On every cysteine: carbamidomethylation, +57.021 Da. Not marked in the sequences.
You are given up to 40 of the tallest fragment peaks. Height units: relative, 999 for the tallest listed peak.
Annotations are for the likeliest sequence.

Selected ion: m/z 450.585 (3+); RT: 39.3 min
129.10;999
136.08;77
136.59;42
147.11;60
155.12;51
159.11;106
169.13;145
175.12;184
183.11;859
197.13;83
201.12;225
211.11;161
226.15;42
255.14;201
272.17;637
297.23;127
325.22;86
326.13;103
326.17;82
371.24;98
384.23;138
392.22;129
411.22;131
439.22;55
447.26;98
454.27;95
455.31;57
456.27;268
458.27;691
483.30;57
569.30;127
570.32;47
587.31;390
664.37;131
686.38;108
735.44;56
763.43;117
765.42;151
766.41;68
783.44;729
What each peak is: {"147.11": "y1", "766.41": "y6", "384.23": "b3", "483.30": "b4", "129.10": "y1-H2O", "455.31": "a4", "136.08": "imm(Y)"}
ID: RVQVTYEDVIK
Probability correct: 0.90
Close rivals: none
Modifications: none
Chemical formula: C60H100N16O19
Intensity explained: 18%
Bonds covered: 4 of 10
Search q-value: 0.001
Measured neutral mass: 1348.733 Da
Order taken from the database: R1-Q3, Y6-I10

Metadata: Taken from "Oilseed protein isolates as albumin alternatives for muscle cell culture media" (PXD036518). Sample details: organism: Brassica napus; material: rapeseed protein isolate; extract: alkaline extraction, acid precipitation, soluble at pH 7.2, ultrafiltration 3 kDa. The sample was digested using trypsin. How were the spectra acquired? On Orbitrap Exploris 480, using HCD.